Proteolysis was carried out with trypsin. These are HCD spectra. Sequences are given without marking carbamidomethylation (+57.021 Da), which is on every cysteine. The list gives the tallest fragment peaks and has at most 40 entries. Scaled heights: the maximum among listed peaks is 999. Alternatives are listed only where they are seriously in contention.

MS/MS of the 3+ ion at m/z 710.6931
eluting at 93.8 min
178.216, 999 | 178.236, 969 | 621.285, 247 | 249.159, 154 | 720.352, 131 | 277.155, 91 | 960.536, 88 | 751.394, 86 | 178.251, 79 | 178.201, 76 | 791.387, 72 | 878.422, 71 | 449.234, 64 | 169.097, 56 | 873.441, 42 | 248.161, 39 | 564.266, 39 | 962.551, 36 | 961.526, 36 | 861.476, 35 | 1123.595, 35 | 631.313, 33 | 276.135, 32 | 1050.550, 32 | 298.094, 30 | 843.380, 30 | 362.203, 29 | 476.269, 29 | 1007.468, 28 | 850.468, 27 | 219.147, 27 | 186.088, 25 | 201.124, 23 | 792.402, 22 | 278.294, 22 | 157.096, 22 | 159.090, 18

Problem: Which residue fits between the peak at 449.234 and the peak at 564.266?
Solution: A gap of 115.032 fits aspartate (D), residue mass 115.027.

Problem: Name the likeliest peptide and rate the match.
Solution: YLLDKLDVYESAVGDSNTK, 99%

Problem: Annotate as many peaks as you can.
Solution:
248.161	y2
362.203	y3
449.234	y4
564.266	y5
621.285	y6
720.352	y7
791.387	y8
878.422	y9
1007.468	y10
277.155	b2
861.476	b7
960.536	b8
1123.595	b9
249.159	a2

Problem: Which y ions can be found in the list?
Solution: y2, y3, y4, y5, y6, y7, y8, y9 and y10.